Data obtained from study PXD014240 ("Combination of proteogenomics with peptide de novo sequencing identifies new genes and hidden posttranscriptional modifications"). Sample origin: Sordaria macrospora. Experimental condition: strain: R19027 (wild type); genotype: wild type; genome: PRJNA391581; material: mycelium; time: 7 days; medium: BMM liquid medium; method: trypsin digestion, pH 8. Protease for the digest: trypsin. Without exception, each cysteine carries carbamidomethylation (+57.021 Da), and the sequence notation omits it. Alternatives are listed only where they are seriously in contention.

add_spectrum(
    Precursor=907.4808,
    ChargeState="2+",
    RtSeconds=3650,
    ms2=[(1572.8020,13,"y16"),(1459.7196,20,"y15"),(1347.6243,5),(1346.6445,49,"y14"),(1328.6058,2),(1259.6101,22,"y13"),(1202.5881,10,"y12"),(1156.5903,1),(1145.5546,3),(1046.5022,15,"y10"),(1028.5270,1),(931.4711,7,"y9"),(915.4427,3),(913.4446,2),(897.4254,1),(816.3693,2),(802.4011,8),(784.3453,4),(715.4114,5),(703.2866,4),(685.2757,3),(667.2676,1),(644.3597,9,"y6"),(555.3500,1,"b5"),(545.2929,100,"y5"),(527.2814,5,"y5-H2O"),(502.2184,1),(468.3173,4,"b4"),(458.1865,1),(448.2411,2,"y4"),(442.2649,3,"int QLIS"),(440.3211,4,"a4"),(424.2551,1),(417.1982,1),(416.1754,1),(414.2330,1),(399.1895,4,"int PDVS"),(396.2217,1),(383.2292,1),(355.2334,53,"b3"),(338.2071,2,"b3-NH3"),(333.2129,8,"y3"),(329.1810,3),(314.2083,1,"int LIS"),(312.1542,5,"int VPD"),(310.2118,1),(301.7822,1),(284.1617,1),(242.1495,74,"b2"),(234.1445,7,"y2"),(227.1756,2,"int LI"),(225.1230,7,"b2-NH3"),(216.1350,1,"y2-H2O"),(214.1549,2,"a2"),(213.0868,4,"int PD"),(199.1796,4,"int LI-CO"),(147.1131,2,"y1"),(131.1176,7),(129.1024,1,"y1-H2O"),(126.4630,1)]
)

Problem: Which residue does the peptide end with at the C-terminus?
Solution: Lysine, i.e. K.

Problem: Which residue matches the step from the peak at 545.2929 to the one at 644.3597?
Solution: For a gap of 99.0668, the match is valine (V), with residue mass 99.0684.

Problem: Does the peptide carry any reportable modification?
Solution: No reportable modification.

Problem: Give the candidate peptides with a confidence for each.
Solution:
  LQLISGGVDESAVPDVSK, 0.99

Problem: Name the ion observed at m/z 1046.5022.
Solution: The m/z 1046.5022 peak is y10, meaning the last 10 residues (DESAVPDVSK), charge 1+.

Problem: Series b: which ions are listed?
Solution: b2, b3, b4 and b5.

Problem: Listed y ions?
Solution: y1, y2, y3, y4, y5, y6, y9, y10, y12, y13, y14, y15 and y16.

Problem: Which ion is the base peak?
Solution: The ion y5 gives the peak at m/z 545.2929; it corresponds to the last 5 residues (PDVSK), charge 1+.